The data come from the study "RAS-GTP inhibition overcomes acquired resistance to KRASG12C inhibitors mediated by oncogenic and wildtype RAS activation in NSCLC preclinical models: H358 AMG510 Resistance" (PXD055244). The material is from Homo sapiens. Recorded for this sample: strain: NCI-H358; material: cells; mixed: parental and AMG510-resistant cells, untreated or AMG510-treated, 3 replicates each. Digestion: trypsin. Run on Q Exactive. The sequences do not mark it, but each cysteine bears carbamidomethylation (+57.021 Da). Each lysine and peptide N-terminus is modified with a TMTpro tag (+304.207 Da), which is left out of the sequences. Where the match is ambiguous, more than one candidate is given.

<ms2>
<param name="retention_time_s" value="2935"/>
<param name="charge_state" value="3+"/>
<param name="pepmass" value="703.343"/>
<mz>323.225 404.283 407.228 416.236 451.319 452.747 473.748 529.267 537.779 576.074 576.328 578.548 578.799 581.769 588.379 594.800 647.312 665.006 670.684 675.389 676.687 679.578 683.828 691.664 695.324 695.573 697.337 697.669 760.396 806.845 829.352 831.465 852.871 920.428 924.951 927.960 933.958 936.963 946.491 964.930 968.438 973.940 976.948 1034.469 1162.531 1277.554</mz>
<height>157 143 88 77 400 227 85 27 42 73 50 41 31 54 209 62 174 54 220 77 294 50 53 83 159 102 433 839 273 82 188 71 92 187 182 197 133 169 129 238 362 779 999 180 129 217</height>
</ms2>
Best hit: VY[Phospho]LCNQDENHK
Confidence: confident
Competing matches: nothing close
Theoretical neutral mass: 2107.0055 Da; Share of listed intensity explained: 48%; Backbone bonds with an ion: 9 of 10; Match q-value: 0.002; Order not shown by the fragments: E8-N9
Annotated peaks:
451.319  y1 +K
588.379  y2 +H
831.465  y4 +EN
416.236  y4++
946.491  y5 +D
473.748  y5++
537.779  y6++ +Q
594.800  y7++ +N
852.871  y10++ +Y[Phospho]LC
404.283  b1 +V
647.312  b2 +Y[Phospho]
760.396  b3 +L
920.428  b4 +C
1034.469  b5 +N
1162.531  b6 +Q
1277.554  b7 +D
829.352  b10++ +ENH
407.228  y4-H2O++
529.267  y6-NH3++
670.684  prec-H3PO4+++
697.337  prec-H2O+++
697.669  prec-NH3+++